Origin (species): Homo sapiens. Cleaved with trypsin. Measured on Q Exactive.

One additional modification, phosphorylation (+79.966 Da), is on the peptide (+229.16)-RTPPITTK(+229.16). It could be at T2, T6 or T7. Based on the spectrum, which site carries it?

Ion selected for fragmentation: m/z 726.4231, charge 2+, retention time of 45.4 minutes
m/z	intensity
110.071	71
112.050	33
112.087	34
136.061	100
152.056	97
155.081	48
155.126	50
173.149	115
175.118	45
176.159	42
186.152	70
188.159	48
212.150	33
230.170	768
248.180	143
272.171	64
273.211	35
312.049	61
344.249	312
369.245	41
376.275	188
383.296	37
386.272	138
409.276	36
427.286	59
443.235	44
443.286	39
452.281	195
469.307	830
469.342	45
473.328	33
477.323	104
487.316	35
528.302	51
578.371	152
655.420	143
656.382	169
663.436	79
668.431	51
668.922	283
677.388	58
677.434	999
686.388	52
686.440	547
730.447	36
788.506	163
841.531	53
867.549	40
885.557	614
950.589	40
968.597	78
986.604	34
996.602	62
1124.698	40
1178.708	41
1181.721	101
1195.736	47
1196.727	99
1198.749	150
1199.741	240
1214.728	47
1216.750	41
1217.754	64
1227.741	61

T2 is the site: (+229.16)-RT(+79.97)PPITTK(+229.16). Agreement with y(3) at 578.371, y(5) at 788.506 and y(6) at 885.557 is found for T2 but not for T6. For y(3) at 578.371, y(5) at 788.506 and y(6) at 885.557, T2 gives a match and placement on T7 gives none.

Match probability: 99%
Annotated peaks:
376.275 → y(1)
477.323 → y(2)
578.371 → y(3)
788.506 → y(5)
885.557 → y(6)
443.286 → y(6)^2
386.272 → b(1)
867.549 → y(6)-H2O
968.597 → y(7)-H3PO4
469.307 → b(2)-H3PO4
677.434 → prec-H3PO4^2
112.087 → R-NH3 immonium
230.170 → intact tag